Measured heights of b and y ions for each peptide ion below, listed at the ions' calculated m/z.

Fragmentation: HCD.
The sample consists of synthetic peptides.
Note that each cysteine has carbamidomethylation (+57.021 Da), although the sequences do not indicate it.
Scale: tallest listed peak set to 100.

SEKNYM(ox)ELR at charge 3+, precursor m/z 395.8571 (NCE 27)
BEGIN PEAKS
175.119=25.1 [y1]
217.082=30.5 [b2]
282.644=4.8 [y4++]
288.203=63.0 [y2]
311.645=1.6 [b5++]
345.177=3.9 [b3]
364.176=10.6 [y5++]
385.163=1.7 [b6++]
417.246=89.5 [y3]
459.220=20.4 [b4]
485.245=100.0 [y7++]
549.766=18.3 [y8++]
564.281=29.3 [y4]
622.283=20.2 [b5]
727.344=16.0 [y5]
769.319=1.1 [b6]
841.387=28.8 [y6]
END PEAKS

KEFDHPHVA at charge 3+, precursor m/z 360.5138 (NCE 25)
BEGIN PEAKS
189.123=31.4 [y2]
212.121=6.2 [y4++]
258.145=1.7 [b2]
280.651=13.4 [y5++]
326.182=13.3 [y3]
329.153=10.1 [b5++]
338.164=3.3 [y6++]
377.680=1.1 [b6++]
405.213=5.0 [b3]
411.698=16.3 [y7++]
423.235=69.1 [y4]
446.209=100.0 [b7++]
476.220=29.0 [y8++]
495.743=7.0 [b8++]
520.240=30.7 [b4]
560.294=3.1 [y5]
657.299=25.8 [b5]
675.321=7.4 [y6]
754.352=6.7 [b6]
822.389=1.6 [y7]
891.411=2.2 [b7]
END PEAKS

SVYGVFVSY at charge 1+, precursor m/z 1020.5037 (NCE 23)
BEGIN PEAKS
182.081=0.4 [y1]
187.108=1.9 [b2]
269.113=13.8 [y2]
350.171=2.6 [b3]
368.182=3.5 [y3]
407.193=27.8 [b4]
506.261=64.3 [b5]
515.250=37.9 [y4]
614.318=5.8 [y5]
653.329=98.3 [b6]
671.340=9.8 [y6]
752.398=100.0 [b7]
834.403=32.3 [y7]
839.430=37.7 [b8]
END PEAKS

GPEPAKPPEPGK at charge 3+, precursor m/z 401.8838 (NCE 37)
BEGIN PEAKS
147.113=15.5 [y1]
151.097=0.6 [y3++]
155.081=71.4 [b2]
204.134=26.7 [y2]
264.145=1.9 [y5++]
284.124=8.7 [b3]
301.187=100.0 [y3]
312.671=10.6 [y6++]
339.184=0.3 [b7++]
376.719=1.8 [y7++]
381.177=1.8 [b4]
387.711=0.5 [b8++]
430.230=2.8 [y4]
460.764=3.5 [y9++]
527.282=19.3 [y5]
580.309=0.5 [b6]
624.335=83.9 [y6]
677.362=0.4 [b7]
752.430=6.1 [y7]
774.414=0.9 [b8]
823.467=5.9 [y8]
903.457=0.4 [b9]
920.520=0.4 [y9]
END PEAKS